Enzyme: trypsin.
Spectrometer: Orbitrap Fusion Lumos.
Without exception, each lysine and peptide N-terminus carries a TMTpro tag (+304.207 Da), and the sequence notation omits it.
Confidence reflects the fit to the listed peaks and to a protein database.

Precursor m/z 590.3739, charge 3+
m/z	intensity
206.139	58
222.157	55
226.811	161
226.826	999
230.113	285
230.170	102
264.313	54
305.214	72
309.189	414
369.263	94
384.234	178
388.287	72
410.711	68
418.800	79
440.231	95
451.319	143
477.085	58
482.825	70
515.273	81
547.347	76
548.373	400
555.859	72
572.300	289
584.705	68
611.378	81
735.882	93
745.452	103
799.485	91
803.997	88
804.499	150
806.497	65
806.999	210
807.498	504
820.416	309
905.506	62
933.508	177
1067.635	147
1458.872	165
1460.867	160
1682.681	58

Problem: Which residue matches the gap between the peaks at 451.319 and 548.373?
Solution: For a gap of 97.054, the match is proline (P), with residue mass 97.053.

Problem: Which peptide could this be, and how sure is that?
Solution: KVQEQPK
Probability correct: 99%
Other candidates: -

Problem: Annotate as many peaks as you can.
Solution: 451.319 is y1 | 548.373 is y2 | 369.263 is b1(2+) | 418.800 is b2(2+) | 482.825 is b3(2+) | 547.347 is b4(2+) | 611.378 is b5(2+) | 584.705 is parent-NH3(3+) | 305.214 is tag ion

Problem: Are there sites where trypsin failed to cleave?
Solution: 1: after K1.